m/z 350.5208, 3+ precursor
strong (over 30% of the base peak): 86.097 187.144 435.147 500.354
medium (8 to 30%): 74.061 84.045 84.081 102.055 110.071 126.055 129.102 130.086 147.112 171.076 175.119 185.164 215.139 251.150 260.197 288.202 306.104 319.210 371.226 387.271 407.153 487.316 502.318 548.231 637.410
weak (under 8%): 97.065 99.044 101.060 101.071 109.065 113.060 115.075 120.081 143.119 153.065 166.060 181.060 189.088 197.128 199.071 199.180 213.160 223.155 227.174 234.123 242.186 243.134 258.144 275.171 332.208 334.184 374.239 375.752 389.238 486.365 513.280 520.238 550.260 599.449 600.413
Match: RC[+45.9877]EILELK
How sure: confident, 99%
Alternatives: none in contention
Mods: methylthio (MMTS) blocking on C2
Theoretical neutral mass: 1048.5409 Da
Precursor error: -0.3 ppm
Bonds covered: 6 of 7
Protein: CTP synthase 1 (URA7, P28274)
Residues: 517-524
Species: Saccharomyces cerevisiae
Measured neutral mass: 1048.541 Da
Order not shown by the fragments: R1-C2
Peaks accounted for: {"y1++": 74.061, "imm E-H2O": 84.045, "imm K-NH3": 84.081, "imm L/I": 86.097, "imm E": 102.055, "y1-H2O": 129.102, "y1-NH3": 130.086, "y1": 147.112, "y2-H2O": 242.186, "y2": 260.197, "b2": 306.104, "y3-H2O": 371.226, "y3": 389.238, "a3": 407.153, "b3": 435.147, "y4": 502.318, "a4": 520.238, "b4": 548.231}

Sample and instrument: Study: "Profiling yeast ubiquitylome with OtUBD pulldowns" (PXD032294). Organism: Saccharomyces cerevisiae. The proteins were cleaved with trypsin. For these measurements the instrument was Q Exactive.